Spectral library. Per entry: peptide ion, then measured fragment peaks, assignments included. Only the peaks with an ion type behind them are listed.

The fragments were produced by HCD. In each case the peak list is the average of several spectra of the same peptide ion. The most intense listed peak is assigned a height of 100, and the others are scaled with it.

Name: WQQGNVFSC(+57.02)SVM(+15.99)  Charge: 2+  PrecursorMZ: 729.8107
> 166.053, int 100 y1
> 265.121, int 14 y2
> 352.154, int 17 y3
> 443.202, int 4 b3
> 512.184, int 14 y4
> 599.217, int 51 y5
> 614.268, int 5 b5
> 696.305, int 10 b6-NH3
> 713.336, int 40 b6
> 720.802, int 13 parent-H2O 2+
> 721.299, int 18 parent-NH3 2+
> 746.284, int 55 y6
> 843.370, int 13 b7-NH3
> 845.348, int 3 y7
> 860.404, int 36 b7
> 1016.408, int 5 y9
> 1275.549, int 4 b11-H2O
> 1276.550, int 10 b11-NH3
> 1293.564, int 28 b11
> 1294.575, int 31 b11 isotope
Confidence: near certain, 99%

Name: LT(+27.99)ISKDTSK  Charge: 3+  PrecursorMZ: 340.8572
> 147.112, int 7 y1
> 173.127, int 1 int. IS-CO
> 201.122, int 2 int. IS
> 215.137, int 21 a2
> 216.133, int 8 y2-H2O
> 225.122, int 7 b2-H2O
> 234.143, int 6 y2
> 243.133, int 10 b2
> 317.181, int 2 y3-H2O
> 333.175, int 17 y6 2+
> 334.852, int 3 parent-H2O 3+
> 335.190, int 25 y3
> 380.708, int 2 y7-H2O 2+
> 389.717, int 29 y7 2+
> 432.204, int 3 y4-H2O
> 445.232, int 100 y8-H2O 2+
> 450.216, int 16 y4
> 454.237, int 6 y8 2+
> 560.302, int 2 y5-H2O
> 578.309, int 10 y5
> 647.331, int 8 y6-H2O
> 665.341, int 55 y6
Confidence: near certain, 99%